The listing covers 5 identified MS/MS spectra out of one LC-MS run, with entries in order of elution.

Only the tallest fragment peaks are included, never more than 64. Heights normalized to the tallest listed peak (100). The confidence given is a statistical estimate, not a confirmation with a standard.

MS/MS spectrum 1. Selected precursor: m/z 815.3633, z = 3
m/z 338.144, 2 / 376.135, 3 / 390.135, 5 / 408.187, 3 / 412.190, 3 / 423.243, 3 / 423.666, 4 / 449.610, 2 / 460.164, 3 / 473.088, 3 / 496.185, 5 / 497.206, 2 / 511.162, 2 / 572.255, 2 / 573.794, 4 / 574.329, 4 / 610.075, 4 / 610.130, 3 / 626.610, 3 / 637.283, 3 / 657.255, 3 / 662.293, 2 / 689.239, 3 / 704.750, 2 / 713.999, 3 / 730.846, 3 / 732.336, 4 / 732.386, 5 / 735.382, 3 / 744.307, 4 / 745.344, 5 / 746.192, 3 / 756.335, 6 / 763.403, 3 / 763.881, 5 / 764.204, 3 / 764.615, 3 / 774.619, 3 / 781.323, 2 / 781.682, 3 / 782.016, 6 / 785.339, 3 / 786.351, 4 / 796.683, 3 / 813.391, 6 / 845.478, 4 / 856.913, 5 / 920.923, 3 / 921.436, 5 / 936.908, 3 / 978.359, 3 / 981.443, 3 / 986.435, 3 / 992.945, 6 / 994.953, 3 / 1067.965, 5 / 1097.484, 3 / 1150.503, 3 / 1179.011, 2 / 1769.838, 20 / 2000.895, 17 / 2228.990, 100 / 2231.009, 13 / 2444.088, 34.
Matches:
- TNPMC(cam)AGSGTGHQGQDIRPATC(cam)K | good
Peaks accounted for: 2228.990: y21; 2444.088: precursor; 1769.838: y17; 2000.895: y19; 782.016: y22^3+ isotope; 813.391: y15^2+; 856.913: y16^2+; 732.386: y6; 845.478: y7; 920.923: y18^2+; 408.187: y3; 423.243: y7^2+; 781.682: y22^3+; 657.255: b6-H2O

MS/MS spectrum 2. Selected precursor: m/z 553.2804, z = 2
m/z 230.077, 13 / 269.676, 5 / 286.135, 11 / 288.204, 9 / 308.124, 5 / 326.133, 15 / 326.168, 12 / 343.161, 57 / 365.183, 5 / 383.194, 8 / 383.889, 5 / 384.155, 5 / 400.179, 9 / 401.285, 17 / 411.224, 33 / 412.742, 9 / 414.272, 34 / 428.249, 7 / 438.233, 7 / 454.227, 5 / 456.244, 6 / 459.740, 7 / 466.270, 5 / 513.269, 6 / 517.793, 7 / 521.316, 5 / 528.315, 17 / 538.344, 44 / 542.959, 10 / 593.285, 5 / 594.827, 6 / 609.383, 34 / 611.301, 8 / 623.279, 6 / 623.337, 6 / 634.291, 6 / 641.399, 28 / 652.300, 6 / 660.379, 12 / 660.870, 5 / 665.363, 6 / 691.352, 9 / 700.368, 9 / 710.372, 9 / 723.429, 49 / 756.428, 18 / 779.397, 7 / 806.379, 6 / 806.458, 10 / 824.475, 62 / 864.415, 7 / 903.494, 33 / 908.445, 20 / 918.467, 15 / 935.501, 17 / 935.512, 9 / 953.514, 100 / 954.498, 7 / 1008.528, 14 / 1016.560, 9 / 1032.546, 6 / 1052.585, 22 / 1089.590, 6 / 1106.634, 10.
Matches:
- SDFDLNPGLK | good
Peaks accounted for: 414.272: y4; 903.494: y8; 641.399: y6; 756.428: y7; 528.315: y5

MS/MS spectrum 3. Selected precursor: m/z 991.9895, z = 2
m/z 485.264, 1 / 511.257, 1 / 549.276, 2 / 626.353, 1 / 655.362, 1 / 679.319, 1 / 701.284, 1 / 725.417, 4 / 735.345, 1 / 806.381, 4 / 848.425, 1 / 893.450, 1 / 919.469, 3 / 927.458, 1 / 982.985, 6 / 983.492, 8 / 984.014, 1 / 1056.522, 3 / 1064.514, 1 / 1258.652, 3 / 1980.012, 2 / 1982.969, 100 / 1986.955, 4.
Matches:
- EAGEGLAWLHLAGEGYPGR | good
Peaks accounted for: 1982.969: precursor; 983.492: precursor-NH3^2+; 982.985: precursor-H2O^2+; 806.381: y8; 919.469: y9; 1056.522: y10; 549.276: y5; 927.458: b9; 735.345: y7; 1064.514: b10

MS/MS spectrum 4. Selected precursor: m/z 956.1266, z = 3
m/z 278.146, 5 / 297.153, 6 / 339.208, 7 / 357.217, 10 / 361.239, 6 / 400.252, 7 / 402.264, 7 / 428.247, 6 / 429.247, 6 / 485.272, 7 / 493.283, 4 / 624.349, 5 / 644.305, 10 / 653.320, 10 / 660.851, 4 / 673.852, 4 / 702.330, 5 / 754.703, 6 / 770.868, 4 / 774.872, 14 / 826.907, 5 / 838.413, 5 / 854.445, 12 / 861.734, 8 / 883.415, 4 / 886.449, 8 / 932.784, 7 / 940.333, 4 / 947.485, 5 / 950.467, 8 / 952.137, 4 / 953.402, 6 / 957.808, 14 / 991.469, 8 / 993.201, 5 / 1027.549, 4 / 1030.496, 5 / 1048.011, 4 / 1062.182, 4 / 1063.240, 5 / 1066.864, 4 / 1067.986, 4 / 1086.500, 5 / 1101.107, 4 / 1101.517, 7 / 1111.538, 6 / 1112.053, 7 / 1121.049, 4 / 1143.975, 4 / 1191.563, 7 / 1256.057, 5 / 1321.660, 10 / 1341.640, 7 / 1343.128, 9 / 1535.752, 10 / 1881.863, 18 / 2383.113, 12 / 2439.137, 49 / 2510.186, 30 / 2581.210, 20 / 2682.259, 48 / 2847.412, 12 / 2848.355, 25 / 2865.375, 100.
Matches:
- ALTAAGC(cam)QLVDFAPFPDHGAYSESTLK | good
Peaks accounted for: 2439.137: y22; 2682.259: y25; 2510.186: y23; 2581.210: y24; 1881.863: y17; 774.872: y14^2+; 357.217: b4; 644.305: y12-NH3^2+; 950.467: precursor-NH3^3+; 886.449: b9; 1191.563: y21^2+; 339.208: b4-H2O; 485.272: b6; 1341.640: y25^2+; 428.247: b5; 361.239: y3; 1111.538: y20^2+

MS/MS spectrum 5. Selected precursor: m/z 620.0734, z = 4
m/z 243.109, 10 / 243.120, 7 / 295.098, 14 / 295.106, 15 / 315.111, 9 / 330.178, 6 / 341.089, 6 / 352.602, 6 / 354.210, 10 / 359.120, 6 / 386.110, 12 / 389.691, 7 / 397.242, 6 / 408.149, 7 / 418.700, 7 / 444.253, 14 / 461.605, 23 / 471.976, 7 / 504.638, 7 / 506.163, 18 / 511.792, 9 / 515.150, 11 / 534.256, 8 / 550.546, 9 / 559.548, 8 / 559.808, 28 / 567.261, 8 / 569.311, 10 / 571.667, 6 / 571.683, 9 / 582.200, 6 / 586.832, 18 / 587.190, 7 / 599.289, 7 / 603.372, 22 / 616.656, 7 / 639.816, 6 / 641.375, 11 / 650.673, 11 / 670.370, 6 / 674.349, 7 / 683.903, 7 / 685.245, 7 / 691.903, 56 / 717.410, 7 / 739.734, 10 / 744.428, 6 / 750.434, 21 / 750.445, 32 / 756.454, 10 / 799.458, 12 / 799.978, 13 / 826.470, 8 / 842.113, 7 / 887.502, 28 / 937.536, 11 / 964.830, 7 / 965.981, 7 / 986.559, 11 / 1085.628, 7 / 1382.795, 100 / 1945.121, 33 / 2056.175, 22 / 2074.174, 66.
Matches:
- EGGC(cam)EAYISKPISVVHFLETIK | firm
Peaks accounted for: 1382.795: y12; 2074.174: y18; 691.903: y12^2+; 1945.121: y17; 750.445: y6; 887.502: y7; 461.605: y12^3+; 2056.175: y18-H2O; 603.372: y5; 586.832: y10^2+; 444.253: y7^2+; 386.110: b4-H2O; 799.458: y14^2+; 937.536: y16^2+; 986.559: y8; 515.150: b5-H2O; 1085.628: y9; 397.242: int. PISV

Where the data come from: The biological material was derived from Caulobacter vibrioides NA1000. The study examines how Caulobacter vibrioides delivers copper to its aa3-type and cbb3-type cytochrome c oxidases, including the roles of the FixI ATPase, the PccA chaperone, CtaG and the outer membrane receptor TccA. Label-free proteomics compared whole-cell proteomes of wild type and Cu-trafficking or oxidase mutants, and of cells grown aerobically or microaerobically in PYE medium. Sample conditions: strain: NA1000; material: whole cells. The sample was digested using trypsin. Instrument of acquisition: timsTOF Pro.